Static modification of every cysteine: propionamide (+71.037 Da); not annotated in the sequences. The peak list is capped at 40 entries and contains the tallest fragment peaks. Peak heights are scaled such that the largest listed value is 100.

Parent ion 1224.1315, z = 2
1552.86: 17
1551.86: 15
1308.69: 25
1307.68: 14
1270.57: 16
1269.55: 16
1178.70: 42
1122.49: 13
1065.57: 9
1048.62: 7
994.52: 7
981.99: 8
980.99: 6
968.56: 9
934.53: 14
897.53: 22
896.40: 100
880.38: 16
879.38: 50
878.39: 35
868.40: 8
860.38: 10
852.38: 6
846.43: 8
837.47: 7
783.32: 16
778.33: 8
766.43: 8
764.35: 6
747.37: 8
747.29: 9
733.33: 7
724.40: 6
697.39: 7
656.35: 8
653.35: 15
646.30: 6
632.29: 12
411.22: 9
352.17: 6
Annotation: [(897.53, "y8"), (968.56, "y9 +A"), (1178.70, "y11 +PI"), (1551.86, "y14 +PEF"), (783.32, "b7"), (896.40, "b8 +I"), (1122.49, "b10 +PE"), (1269.55, "b11 +F"), (878.39, "b8-H2O"), (868.40, "a8"), (411.22, "int. IAPE"), (653.35, "int. PEIALE"), (1270.57, "b11 isotope"), (1552.86, "y14 isotope")]
Assignment: YTNSSTEIPEFPIAPEIALELL - probable, 90%
Mods: none
Elemental formula: C113H175N23O37
Mass error: -1.4 ppm
Share of listed intensity explained: 55%
Cleavages seen: 6 of 21
Organism: Homo sapiens
Cleavage: one end was not made by the enzyme

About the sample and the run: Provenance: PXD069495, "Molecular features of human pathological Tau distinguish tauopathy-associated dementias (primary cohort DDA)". Material from Homo sapiens was analysed. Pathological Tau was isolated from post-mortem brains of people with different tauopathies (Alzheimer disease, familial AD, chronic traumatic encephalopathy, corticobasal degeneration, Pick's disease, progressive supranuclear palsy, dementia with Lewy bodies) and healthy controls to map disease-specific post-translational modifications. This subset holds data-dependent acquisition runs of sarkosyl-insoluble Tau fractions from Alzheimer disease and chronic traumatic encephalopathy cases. Experimental condition: material: cerebral cortex; clinical group: chronic traumatic encephalopathy; extract: sarkosyl-insoluble fraction. Proteolysis: trypsin. Note that the instrument was timsTOF Pro.